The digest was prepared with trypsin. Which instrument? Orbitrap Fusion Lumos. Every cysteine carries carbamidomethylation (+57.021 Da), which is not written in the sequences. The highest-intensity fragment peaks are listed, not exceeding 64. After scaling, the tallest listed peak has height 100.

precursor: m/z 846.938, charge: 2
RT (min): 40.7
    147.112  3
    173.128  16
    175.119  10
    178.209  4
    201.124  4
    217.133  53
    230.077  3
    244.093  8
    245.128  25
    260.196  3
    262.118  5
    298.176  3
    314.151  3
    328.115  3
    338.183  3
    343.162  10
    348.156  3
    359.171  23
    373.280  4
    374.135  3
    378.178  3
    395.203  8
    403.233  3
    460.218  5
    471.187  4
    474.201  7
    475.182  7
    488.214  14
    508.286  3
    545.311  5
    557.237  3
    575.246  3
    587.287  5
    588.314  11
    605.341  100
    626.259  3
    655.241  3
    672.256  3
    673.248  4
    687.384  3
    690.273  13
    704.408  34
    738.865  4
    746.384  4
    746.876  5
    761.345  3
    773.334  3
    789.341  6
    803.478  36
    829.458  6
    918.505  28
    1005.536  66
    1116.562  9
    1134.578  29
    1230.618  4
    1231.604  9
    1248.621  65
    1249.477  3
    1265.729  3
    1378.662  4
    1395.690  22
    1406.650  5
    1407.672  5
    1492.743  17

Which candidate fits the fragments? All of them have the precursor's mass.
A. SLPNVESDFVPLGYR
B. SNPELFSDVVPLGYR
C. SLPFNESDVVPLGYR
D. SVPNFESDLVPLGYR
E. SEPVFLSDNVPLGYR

C: SLPFNESDVVPLGYR.

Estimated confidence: high
Peak labels: 173.128 (a(2)) | 175.119 (y(1)) | 201.124 (b(2)) | 217.133 (internal-PF-CO) | 244.093 (internal-NE) | 245.128 (internal-PF) | 262.118 (internal-FN) | 298.176 (b(3)) | 338.183 (y(2)) | 359.171 (internal-PFN) | 378.178 (y(3)-NH3) | 395.203 (y(3)) | 488.214 (internal-PFNE) | 508.286 (y(4)) | 575.246 (internal-PFNES) | 588.314 (y(5)-NH3) | 605.341 (y(5)) | 687.384 (y(6)-NH3) | 690.273 (internal-PFNESD) | 704.408 (y(6)) | 746.876 (y(13)^2) | 803.478 (y(7)) | 918.505 (y(8)) | 1005.536 (y(9)) | 1116.562 (y(10)-H2O) | 1134.578 (y(10)) | 1230.618 (y(11)-H2O) | 1231.604 (y(11)-NH3) | 1248.621 (y(11)) | 1378.662 (y(12)-NH3) | 1395.690 (y(12)) | 1492.743 (y(13))